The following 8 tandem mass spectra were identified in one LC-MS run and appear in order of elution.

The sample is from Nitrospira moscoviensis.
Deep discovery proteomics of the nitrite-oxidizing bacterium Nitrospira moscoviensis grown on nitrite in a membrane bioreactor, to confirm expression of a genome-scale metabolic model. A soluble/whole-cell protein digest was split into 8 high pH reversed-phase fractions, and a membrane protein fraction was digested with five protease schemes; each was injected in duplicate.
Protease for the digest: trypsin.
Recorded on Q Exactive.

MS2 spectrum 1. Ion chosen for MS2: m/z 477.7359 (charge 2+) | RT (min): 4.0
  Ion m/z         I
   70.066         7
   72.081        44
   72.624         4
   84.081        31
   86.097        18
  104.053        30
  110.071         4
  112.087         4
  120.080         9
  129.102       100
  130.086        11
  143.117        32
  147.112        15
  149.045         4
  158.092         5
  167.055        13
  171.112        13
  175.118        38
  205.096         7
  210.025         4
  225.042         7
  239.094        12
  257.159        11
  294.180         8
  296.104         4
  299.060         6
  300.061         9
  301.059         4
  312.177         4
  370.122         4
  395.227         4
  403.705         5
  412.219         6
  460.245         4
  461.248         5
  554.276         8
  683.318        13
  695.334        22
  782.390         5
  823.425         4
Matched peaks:
- y1, 147.112
- y2, 294.180
- y3, 395.227
- y6, 695.334
- y7, 823.425
- y7++, 412.219
- y1-H2O, 129.102
- y1-NH3, 130.086
- y7-NH3++, 403.705
- immonium K-NH3, 84.081
- immonium M, 104.053
- immonium F, 120.080
Candidate peptides: {"MKGNETFK": "99%"}
Formula: C41H67N11O13S | Calculated monoisotopic mass: 953.4641 Da | Share of listed intensity explained: 46% | Backbone bonds with an ion: 5 of 7 | Protein: Beta-ketoacyl-[acyl-carrier-protein] synthase III (fabH, A0A0K2G811)

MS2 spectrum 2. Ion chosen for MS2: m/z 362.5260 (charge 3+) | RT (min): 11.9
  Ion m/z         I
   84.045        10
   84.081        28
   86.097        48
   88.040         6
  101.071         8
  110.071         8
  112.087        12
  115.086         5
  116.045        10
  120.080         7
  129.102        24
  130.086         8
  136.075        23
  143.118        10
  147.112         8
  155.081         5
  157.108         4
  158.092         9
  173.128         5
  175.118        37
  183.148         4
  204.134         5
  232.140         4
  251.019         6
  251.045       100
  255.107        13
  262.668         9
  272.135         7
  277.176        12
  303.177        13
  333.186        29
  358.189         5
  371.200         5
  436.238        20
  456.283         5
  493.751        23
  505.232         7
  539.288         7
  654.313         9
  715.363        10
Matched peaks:
- y1, 175.118
- y2, 232.140
- y3, 333.186
- y5, 505.232
- y7, 715.363
- y7++, 358.189
- y8++, 436.238
- y9++, 493.751
- b3, 371.200
- y1-H2O, 157.108
- y1-NH3, 158.092
- immonium L/I, 86.097
- immonium D, 88.040
- immonium R-NH3, 112.087
Candidate peptides: {"VDRPLGDTGR": "99%"}
Formula: C44H76N16O16 | Calculated monoisotopic mass: 1084.5625 Da | Share of listed intensity explained: 39% | Backbone bonds with an ion: 7 of 9 | Protein: HEAT repeat domain-containing protein (NITMOv2_4500, A0A0K2GJ22)

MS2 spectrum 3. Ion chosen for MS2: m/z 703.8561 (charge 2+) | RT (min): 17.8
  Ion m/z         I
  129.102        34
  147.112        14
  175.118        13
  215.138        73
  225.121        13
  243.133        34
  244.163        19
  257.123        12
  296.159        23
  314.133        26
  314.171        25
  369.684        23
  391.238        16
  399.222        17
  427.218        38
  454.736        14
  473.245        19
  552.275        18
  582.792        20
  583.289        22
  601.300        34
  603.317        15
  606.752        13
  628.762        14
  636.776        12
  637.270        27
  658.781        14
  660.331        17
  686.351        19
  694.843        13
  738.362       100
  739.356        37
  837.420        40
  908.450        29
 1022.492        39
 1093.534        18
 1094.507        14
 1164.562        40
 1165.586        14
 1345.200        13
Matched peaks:
- y1, 175.118
- y4, 473.245
- y5, 601.300
- y6, 738.362
- y6++, 369.684
- y7, 837.420
- y8++, 454.736
- y9, 1022.492
- y10, 1093.534
- y11++, 582.792
- b2, 243.133
- b3, 314.171
- y5-H2O, 583.289
- b2-H2O, 225.121
- b3-H2O, 296.159
- b6-H2O, 552.275
- a2, 215.138
- parent-H2O++, 694.843
- internal AAN, 257.123
Candidate peptides: {"ELAANAVHQNSPR": "99%"}
Formula: C58H95N21O20 | Calculated monoisotopic mass: 1405.7062 Da | Share of listed intensity explained: 56% | Backbone bonds with an ion: 9 of 12 | Protein: Sigma-54 dependent transcriptional regulator (NITMOv2_3630, A0A0K2GHD4)

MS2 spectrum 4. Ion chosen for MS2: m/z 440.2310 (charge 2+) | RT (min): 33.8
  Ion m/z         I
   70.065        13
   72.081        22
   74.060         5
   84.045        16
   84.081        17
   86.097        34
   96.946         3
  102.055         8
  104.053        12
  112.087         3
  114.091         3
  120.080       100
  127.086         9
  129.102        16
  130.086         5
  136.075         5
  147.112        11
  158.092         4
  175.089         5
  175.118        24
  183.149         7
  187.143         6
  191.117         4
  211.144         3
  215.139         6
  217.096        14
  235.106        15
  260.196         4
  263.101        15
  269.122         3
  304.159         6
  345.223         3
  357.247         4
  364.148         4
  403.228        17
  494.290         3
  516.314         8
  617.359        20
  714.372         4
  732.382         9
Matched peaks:
- y1, 175.118
- y2, 304.159
- y3, 403.228
- y4, 516.314
- y5, 617.359
- y6, 732.382
- b2, 263.101
- b3, 364.148
- y1-NH3, 158.092
- y6-H2O, 714.372
- a2, 235.106
- internal TL-CO, 187.143
- internal TL, 215.139
- immonium V, 72.081
- immonium T, 74.060
- immonium E-H2O, 84.045
- immonium L/I, 86.097
- immonium E, 102.055
- immonium R-NH3, 112.087
- immonium F, 120.080
Candidate peptides: {"FDTLVER": "99%"}
Formula: C39H62N10O13 | Calculated monoisotopic mass: 878.4498 Da | Share of listed intensity explained: 69% | Backbone bonds with an ion: 6 of 6 | Protein: Dihydrolipoyl dehydrogenase (lpd, A0A0K2GHL2)

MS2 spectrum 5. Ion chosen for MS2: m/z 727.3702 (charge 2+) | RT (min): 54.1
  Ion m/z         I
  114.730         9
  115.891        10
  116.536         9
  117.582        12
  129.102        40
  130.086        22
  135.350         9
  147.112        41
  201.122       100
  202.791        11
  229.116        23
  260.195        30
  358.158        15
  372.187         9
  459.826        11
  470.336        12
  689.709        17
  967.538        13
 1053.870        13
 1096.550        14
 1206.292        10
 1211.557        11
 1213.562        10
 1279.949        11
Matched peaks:
- y1, 147.112
- y2, 260.195
- y8, 967.538
- b2, 229.116
- b3, 358.158
- y1-H2O, 129.102
- y1-NH3, 130.086
- a2, 201.122
Candidate peptides: {"DIEESYKDTILK": "90%"}
Formula: C64H104N14O24 | Calculated monoisotopic mass: 1452.7348 Da | Share of listed intensity explained: 61% | Backbone bonds with an ion: 5 of 11 | Protein: Trigger factor (tig, A0A0K2G6S9)

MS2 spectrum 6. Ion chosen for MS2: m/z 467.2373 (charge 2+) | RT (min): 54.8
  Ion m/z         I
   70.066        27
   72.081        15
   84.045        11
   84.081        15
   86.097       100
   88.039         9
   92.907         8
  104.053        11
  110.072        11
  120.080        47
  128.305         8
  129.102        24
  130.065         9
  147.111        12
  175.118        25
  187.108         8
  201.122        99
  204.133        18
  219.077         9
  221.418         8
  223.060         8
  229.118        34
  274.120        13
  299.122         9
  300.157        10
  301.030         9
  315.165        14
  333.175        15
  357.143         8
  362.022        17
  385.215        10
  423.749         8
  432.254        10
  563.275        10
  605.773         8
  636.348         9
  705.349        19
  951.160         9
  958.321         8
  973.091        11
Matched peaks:
- y1, 147.111
- y2, 204.133
- y3, 333.175
- y4, 432.254
- y5, 563.275
- y7, 705.349
- b2, 229.118
- b3, 300.157
- y1-H2O, 129.102
- y2-NH3, 187.108
- y3-H2O, 315.165
- a1, 88.039
- a2, 201.122
- internal AAM, 274.120
- immonium V, 72.081
- immonium E-H2O, 84.045
- immonium K-NH3, 84.081
- immonium L/I, 86.097
- immonium M, 104.053
Candidate peptides: {"DLAAMVEGK": "99%"}
Formula: C39H68N10O14S | Calculated monoisotopic mass: 932.4637 Da | Share of listed intensity explained: 63% | Backbone bonds with an ion: 7 of 8 | Protein: HyfR-type DNA-binding transcriptional activator (Modular protein) (NITMOv2_0435, A0A0K2G7B6)

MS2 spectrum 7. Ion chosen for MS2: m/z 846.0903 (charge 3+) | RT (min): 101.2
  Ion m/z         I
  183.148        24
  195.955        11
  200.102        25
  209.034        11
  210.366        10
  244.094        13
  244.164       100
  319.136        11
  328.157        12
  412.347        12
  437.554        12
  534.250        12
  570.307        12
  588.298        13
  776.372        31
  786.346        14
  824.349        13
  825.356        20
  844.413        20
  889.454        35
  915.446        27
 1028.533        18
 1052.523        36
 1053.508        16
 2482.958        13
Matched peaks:
- y2, 244.164
- y5, 588.298
- y7, 844.413
- y8, 915.446
- y9, 1028.533
- b7, 776.372
- b8, 889.454
- b9, 1052.523
- internal AQ, 200.102
- internal QD, 244.094
Candidate peptides: {"GSHFYLALYWAQALAQQTQDPK": "90%"}
Formula: C118H170N30O33 | Calculated monoisotopic mass: 2535.2547 Da | Share of listed intensity explained: 61% | Backbone bonds with an ion: 8 of 21 | Protein: Isocitrate dehydrogenase [NADP] (idh, A0A0K2G8E9)

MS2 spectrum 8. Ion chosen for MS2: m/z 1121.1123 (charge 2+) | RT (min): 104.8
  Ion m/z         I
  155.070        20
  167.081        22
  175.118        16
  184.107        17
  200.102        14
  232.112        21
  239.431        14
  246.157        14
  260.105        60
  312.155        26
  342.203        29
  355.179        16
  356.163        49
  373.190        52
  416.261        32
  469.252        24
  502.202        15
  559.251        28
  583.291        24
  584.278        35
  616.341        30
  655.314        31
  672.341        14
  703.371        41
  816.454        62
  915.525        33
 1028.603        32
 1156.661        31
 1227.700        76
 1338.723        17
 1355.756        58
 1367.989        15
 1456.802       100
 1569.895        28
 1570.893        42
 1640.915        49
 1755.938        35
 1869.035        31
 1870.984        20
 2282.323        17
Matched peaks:
- y1, 175.118
- y2, 246.157
- y4, 416.261
- y6, 616.341
- y7, 703.371
- y8, 816.454
- y9, 915.525
- y10, 1028.603
- y11, 1156.661
- y12, 1227.700
- y13, 1355.756
- y14, 1456.802
- y15, 1569.895
- y16, 1640.915
- y17, 1755.938
- y18, 1869.035
- b2, 260.105
- b3, 373.190
- b6, 672.341
- y13-NH3, 1338.723
- b3-H2O, 355.179
- b3-NH3, 356.163
- b4-NH3, 469.252
- b5-H2O, 583.291
- b5-NH3, 584.278
- b6-NH3, 655.314
- a2, 232.112
- internal QA, 200.102
- internal LLD, 342.203
- y15 iso1, 1570.893
Candidate peptides: {"QMLLDALTQAQLVLSAEGLAR": "99%"}
Formula: C97H169N27O31S | Calculated monoisotopic mass: 2240.2199 Da | Share of listed intensity explained: 85% | Backbone bonds with an ion: 17 of 20 | Protein: Uncharacterized protein (NITMOv2_2214, A0A0K2GCE6)